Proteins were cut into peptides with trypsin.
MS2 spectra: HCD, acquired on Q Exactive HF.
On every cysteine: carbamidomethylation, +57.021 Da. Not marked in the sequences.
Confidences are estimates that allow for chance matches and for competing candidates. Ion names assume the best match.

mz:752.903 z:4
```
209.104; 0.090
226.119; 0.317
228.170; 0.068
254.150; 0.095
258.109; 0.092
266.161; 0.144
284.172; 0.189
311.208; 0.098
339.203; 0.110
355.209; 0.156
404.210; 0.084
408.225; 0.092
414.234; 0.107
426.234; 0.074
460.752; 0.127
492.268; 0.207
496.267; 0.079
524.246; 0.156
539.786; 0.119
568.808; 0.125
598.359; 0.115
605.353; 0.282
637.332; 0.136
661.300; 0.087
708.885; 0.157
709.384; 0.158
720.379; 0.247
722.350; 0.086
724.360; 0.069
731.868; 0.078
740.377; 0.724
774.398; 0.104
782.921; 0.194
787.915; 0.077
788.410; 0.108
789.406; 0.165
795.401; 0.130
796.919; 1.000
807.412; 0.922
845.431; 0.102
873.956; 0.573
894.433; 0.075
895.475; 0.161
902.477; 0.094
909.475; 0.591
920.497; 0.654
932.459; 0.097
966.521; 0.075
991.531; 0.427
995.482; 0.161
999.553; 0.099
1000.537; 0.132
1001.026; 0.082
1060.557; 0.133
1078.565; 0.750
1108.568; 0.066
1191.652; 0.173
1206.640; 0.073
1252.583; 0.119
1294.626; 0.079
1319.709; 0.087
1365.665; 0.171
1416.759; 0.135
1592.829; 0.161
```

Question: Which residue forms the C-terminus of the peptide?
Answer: K, lysine.

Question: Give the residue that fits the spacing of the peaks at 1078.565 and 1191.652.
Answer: The gap equals 113.087 and corresponds to leucine or isoleucine (L/I), which has a residue mass of 113.084.

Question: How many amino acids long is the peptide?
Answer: The peptide is 30 residues long.

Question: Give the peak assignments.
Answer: [(284.172, "y2"), (355.209, "y3"), (492.268, "y4"), (605.353, "y5"), (720.379, "y6"), (807.412, "y7"), (404.210, "y7^2+"), (920.497, "y8"), (460.752, "y8^2+"), (991.531, "y9"), (496.267, "y9^2+"), (1078.565, "y10"), (539.786, "y10^2+"), (1191.652, "y11"), (1319.709, "y13"), (1416.759, "y14"), (708.885, "y14^2+"), (228.170, "b2"), (414.234, "b4"), (598.359, "b6"), (999.553, "b11"), (568.808, "b12^2+"), (740.377, "b15^2+"), (1592.829, "b16"), (796.919, "b16^2+"), (873.956, "b18^2+"), (909.475, "b19^2+"), (266.161, "y2-H2O"), (789.406, "y7-H2O"), (902.477, "y8-H2O"), (1060.557, "y10-H2O"), (731.868, "b15-NH3^2+"), (787.915, "b16-H2O^2+"), (788.410, "b16-NH3^2+"), (1001.026, "b21-NH3^2+"), (209.104, "int. HA"), (226.119, "int. PGA"), (258.109, "int. ADA"), (339.203, "int. LPGA"), (426.234, "int. PGALS"), (709.384, "y14^2+ isotope")]

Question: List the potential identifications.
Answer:
  KVADALTTAAGHLDDLPGALSALSDLHAHK (confidence 99%)

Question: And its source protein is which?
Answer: Hemoglobin subunit alpha (HBA, P68235, Ursus maritimus), residues 62 to 91; number of other genes with the same peptide: 1.

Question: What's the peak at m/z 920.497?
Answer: What appears at m/z 920.497 is y8, namely the last 8 residues (LSDLHAHK), charge 1+.

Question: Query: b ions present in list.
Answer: b2, b4, b6, b11, b12, b15, b16, b18 and b19.

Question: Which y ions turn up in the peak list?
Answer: y2, y3, y4, y5, y6, y7, y8, y9, y10, y11, y13 and y14.